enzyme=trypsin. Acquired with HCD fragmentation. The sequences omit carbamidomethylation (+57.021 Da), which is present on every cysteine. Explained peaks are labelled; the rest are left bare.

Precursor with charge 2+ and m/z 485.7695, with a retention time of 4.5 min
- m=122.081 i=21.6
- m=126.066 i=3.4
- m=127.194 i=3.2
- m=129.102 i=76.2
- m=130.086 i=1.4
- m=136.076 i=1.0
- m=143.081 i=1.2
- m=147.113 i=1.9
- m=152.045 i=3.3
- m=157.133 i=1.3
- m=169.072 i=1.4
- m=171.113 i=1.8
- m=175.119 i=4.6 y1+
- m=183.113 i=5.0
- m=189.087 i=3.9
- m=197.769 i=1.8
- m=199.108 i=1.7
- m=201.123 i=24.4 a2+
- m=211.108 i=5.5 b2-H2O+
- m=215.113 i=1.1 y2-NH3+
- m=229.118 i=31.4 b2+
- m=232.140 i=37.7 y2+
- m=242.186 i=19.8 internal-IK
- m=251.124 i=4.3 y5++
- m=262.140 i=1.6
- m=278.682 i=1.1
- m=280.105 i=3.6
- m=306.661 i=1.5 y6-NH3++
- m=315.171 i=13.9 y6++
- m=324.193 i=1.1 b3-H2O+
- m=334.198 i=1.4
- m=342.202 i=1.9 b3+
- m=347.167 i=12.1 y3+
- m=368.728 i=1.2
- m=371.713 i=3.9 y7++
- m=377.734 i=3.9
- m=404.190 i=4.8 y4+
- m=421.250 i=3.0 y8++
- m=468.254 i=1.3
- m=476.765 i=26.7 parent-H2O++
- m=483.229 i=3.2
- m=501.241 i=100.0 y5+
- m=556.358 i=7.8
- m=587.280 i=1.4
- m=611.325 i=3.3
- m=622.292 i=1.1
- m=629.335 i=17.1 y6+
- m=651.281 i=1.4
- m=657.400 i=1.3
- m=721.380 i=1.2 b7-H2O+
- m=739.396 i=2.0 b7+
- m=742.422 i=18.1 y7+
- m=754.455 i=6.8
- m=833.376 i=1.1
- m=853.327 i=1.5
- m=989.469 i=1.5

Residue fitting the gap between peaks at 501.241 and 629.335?
Gap of 128.094 observed, consistent with residue mass 128.095 for lysine (K).

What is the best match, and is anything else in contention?
EVIKPGN[+0.9840]GR
Estimated probability: 0.99

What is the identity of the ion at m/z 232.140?
m/z 232.140 is identified as y2+, representing the last 2 residues (GR), charge 1+.

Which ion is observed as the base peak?
m/z 501.241 is labelled y5+, which refers to the last 5 residues (PGNGR), charge 1+.

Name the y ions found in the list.
y1, y2, y3, y4, y5, y6, y7 and y8.

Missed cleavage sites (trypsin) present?
No missed sites.